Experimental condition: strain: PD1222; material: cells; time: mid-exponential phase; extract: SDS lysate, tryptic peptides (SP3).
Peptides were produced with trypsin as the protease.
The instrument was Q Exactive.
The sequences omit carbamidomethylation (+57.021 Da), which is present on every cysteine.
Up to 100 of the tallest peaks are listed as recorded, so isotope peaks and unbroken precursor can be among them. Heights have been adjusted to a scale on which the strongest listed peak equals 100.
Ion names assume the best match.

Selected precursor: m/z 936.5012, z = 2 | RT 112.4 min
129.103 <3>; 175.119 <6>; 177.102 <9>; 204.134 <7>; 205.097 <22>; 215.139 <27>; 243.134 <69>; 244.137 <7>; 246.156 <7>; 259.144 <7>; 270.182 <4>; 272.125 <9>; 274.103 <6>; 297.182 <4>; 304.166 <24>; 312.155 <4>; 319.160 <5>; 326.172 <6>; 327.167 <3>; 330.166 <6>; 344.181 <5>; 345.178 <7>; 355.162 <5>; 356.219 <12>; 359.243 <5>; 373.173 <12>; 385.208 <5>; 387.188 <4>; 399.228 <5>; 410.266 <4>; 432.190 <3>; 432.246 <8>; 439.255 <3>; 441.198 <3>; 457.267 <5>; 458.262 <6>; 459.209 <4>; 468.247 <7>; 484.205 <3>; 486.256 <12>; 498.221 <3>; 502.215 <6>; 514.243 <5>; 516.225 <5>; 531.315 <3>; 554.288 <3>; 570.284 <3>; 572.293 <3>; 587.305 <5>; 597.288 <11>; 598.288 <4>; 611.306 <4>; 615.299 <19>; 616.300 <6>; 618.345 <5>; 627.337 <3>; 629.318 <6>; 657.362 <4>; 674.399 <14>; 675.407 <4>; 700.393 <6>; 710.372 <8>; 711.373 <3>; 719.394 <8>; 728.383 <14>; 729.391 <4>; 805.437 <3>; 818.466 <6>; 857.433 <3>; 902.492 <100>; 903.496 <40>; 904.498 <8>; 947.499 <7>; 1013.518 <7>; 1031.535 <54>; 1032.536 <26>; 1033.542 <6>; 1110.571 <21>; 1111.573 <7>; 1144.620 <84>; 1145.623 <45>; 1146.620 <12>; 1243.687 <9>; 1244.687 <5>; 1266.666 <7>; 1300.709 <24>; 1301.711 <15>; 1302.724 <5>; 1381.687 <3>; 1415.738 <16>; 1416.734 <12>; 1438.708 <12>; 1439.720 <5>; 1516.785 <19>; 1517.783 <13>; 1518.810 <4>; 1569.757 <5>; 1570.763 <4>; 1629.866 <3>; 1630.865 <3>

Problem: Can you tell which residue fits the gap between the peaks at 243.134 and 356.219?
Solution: The peaks are 113.085 apart, matching leucine or isoleucine (L/I) with residue mass 113.084.

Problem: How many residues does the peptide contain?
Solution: It contains 17 residues.

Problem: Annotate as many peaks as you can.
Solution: 902.49 = y_8; 1144.62 = y_10; 243.13 = b_2; 1031.54 = y_9; 1145.62 = y_10 13C; 903.50 = y_8 13C; 215.14 = a_2; 1032.54 = y_9 13C; 1300.71 = y_12; 1516.79 = y_14; 1415.74 = y_13; 1301.71 = y_12 13C; 674.40 = y_6; 728.38 = b_7; 1517.78 = y_14 13C; 373.17 = internal TDGV; 1146.62 = y_10 13C2; 356.22 = b_3; 1416.73 = y_13 13C; 1243.69 = y_11; 272.13 = internal DGV; 904.50 = y_8 13C2; 710.37 = b_7-H2O; 246.16 = y_2; 244.14 = b_2 13C; 1013.52 = y_9-H2O; 274.10 = internal TDG; 175.12 = y_1; 629.32 = b_6; 1033.54 = y_9 13C2; 700.39 = a_7; 326.17 = internal EIT-H2O; 330.17 = internal ITD; 1244.69 = y_11 13C; 344.18 = internal EIT; 457.27 = b_4; 1302.72 = y_12 13C2; 359.24 = y_3; 385.21 = internal DGVI; 675.41 = y_6 13C; 729.39 = b_7 13C; 312.16 = internal ITD-H2O; 387.19 = internal ITDG; 611.31 = b_6-H2O; 459.21 = internal EITD; 270.18 = internal GVI; 572.29 = b_5; 711.37 = b_7-H2O 13C; 1629.87 = y_15; 805.44 = y_7; 554.29 = b_5-H2O; 1630.87 = y_15 13C; 439.26 = b_4-H2O

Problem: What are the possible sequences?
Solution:
#1 IEITDGVIEPMPFAIAR 99%
Another precursor seems to contribute: GFVMGDGVYEVTSVLDGK [z=2] - 204.13 = y_2; 205.10 = b_2; 304.17 = b_3; 319.16 = y_3; 432.25 = y_4; 531.32 = y_5; 618.35 = y_6; 719.39 = y_7; 818.47 = y_8; 947.50 = y_9; 1110.57 = y_10; 1266.67 = y_12; 1381.69 = y_13; 1438.71 = y_14; 1569.76 = y_15